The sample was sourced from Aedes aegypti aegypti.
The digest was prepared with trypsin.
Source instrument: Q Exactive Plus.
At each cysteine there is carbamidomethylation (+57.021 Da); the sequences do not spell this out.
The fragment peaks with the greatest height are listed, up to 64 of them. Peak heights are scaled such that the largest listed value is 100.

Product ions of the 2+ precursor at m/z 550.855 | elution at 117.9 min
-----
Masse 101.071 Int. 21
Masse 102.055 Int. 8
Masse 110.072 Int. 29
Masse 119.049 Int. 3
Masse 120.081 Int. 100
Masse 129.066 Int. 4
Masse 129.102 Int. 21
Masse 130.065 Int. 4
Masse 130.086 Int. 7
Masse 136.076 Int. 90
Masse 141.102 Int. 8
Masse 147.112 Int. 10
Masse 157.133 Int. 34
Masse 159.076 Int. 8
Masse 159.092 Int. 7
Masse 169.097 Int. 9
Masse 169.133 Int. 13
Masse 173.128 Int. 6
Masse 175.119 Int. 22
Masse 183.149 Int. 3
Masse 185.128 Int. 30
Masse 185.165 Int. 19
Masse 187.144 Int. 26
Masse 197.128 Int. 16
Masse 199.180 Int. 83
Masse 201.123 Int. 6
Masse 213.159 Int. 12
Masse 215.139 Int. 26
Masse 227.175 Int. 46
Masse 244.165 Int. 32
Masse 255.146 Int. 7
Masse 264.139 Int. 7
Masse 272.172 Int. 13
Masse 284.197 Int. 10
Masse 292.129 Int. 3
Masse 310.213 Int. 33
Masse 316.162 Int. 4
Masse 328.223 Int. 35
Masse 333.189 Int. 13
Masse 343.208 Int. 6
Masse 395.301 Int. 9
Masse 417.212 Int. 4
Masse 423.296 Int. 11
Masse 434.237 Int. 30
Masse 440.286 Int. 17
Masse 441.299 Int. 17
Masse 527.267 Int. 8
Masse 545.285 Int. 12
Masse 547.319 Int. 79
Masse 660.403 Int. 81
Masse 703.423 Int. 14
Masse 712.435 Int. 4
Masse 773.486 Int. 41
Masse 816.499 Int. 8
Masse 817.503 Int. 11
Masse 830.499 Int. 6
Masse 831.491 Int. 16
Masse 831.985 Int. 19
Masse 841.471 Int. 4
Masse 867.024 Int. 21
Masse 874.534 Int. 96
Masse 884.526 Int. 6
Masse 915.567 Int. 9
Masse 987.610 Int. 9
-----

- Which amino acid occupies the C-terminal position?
  Arginine, written R.

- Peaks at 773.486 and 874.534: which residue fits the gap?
  The step is 101.048; threonine (T) has residue mass 101.048 and matches it.

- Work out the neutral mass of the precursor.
  Evaluating 2 × (m/z − 1.00728) gives 1099.695 Da.

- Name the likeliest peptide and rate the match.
  LLTLIITGTR (99%)

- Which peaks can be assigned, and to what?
  874.534 y8, 199.180 a2, 660.403 y6, 547.319 y5, 227.175 b2, 773.486 y7, 328.223 b3, 310.213 b3-18, 434.237 y4, 215.139 int LT, 187.144 int LT-28, 175.119 y1, 197.128 int LT-18, 333.189 y3, 423.296 b4-18, 987.610 y9, 159.076 int TG, 316.162 y3-17, 417.212 y4-17